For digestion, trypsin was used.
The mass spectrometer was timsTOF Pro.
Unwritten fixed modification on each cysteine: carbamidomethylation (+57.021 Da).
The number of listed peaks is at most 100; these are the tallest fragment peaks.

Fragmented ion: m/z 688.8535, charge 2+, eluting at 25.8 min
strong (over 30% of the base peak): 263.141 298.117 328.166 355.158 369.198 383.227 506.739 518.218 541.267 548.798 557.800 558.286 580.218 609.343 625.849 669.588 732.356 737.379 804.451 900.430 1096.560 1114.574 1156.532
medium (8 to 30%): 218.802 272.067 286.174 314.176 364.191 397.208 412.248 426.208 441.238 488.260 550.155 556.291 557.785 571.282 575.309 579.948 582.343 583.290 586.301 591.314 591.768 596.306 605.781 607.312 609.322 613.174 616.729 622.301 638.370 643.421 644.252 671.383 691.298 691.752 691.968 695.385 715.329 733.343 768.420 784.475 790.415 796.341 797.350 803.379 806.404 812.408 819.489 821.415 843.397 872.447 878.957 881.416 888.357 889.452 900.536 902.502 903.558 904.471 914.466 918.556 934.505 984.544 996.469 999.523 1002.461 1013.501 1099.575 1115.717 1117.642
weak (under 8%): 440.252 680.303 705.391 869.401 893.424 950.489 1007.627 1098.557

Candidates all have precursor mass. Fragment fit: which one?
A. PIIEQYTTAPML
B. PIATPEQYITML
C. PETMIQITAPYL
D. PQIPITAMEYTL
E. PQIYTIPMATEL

Best fit: B

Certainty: fairly high, 90%
Fragment matches:
mz,ion
263.141,y2
364.191,y3
383.227,b4
591.314,b6-H2O
609.322,b6
737.379,b7
1096.560,b10-H2O
1114.574,b10